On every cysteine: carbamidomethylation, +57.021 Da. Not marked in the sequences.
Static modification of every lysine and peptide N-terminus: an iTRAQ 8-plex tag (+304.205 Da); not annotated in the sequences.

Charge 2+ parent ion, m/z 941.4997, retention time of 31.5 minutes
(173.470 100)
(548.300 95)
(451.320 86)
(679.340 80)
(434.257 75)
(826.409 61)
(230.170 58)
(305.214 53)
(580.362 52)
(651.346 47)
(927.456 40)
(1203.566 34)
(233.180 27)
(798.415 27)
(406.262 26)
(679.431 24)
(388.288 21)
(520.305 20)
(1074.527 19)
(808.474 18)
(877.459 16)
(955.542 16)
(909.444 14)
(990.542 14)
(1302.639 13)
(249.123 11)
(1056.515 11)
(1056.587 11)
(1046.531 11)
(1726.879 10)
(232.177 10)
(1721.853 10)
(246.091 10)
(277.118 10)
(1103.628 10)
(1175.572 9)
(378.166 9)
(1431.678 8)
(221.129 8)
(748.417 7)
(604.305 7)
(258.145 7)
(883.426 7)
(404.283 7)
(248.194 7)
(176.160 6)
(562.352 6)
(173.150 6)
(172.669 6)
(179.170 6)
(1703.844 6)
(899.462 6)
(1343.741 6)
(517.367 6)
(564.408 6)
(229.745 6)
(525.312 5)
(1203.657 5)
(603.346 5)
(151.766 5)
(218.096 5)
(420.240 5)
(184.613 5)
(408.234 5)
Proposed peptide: ENMFTFEVEK
Posterior probability: 99%
Mods: only the fixed ones; Chemical formula: C71[13C]14H132N18[15N]2O25S; Calculated mass: 1880.9804 Da; Error: +2.4 ppm; Cleavages seen: 9 of 9; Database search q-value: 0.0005; Organism: Saccharomyces cerevisiae
Fragment assignments: 218.096 -> int. NM-CO, 221.129 -> int. FT-CO, 246.091 -> int. NM, 249.123 -> int. FT, 277.118 -> int. FE, 305.214 -> whole tag, 378.166 -> int. TFE, 406.262 -> a1, 434.257 -> b1, 451.320 -> y1, 520.305 -> a2, 548.300 -> b2, 562.352 -> y2-H2O, 580.362 -> y2, 651.346 -> a3, 679.340 -> b3, 679.431 -> y3, 798.415 -> a4, 808.474 -> y4, 826.409 -> b4, 899.462 -> a5, 909.444 -> b5-H2O, 927.456 -> b5, 955.542 -> y5, 1046.531 -> a6, 1056.515 -> b6-H2O, 1056.587 -> y6, 1074.527 -> b6, 1175.572 -> a7, 1203.566 -> b7, 1203.657 -> y7, 1302.639 -> b8, 1431.678 -> b9

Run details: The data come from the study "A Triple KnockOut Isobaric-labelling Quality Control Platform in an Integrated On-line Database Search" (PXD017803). The sample material stems from Saccharomyces cerevisiae. The enzyme used for digestion was trypsin. Fragmentation was carried out by HCD.